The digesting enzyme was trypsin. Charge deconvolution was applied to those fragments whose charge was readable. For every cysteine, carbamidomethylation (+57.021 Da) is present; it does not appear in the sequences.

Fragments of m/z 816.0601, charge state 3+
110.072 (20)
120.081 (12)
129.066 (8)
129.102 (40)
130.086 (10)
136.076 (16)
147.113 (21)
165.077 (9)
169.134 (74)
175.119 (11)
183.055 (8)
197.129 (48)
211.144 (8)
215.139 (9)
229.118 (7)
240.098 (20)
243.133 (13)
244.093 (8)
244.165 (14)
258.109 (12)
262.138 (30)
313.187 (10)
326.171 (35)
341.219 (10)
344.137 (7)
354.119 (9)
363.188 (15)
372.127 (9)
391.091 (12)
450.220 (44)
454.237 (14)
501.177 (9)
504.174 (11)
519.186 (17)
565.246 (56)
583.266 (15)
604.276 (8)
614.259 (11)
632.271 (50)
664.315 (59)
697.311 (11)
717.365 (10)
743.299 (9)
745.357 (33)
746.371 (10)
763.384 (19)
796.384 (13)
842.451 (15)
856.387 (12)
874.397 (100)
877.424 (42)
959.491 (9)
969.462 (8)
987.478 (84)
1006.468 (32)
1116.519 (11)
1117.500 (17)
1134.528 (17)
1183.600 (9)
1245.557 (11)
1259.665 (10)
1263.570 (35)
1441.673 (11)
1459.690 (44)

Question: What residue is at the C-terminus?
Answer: Lysine [K].

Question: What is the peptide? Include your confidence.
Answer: KCDDIIELPVEQENVVDSTDK
Match confidence: 99%

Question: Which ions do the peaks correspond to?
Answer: {"129.102": "y1-H2O", "130.086": "y1-NH3", "147.113": "y1", "169.134": "PV-CO internal", "197.129": "PV internal", "211.144": "LP internal", "215.139": "IE-CO internal", "229.118": "DI internal", "240.098": "EQ-H2O internal", "243.133": "IE internal", "244.093": "EN internal", "258.109": "EQ internal", "262.138": "y2", "313.187": "NVV internal", "326.171": "PVE internal", "363.188": "y3", "391.091": "CDD internal", "450.220": "y4", "501.177": "b4-H2O", "504.174": "CDDI internal", "519.186": "b4", "565.246": "y5", "604.276": "a5", "614.259": "b5-H2O", "632.271": "b5", "664.315": "y6", "697.311": "PVEQEN internal", "717.365": "a6", "745.357": "b6", "763.384": "y7", "856.387": "b7-H2O", "874.397": "b7", "877.424": "y8", "959.491": "a8", "969.462": "b8-H2O", "987.478": "b8", "1006.468": "y9", "1116.519": "y10-H2O", "1117.500": "y10-NH3", "1134.528": "y10", "1183.600": "b10", "1245.557": "y11-H2O", "1263.570": "y11", "1441.673": "y13-H2O", "1459.690": "y13"}

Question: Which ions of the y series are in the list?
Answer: y1, y2, y3, y4, y5, y6, y7, y8, y9, y10, y11 and y13.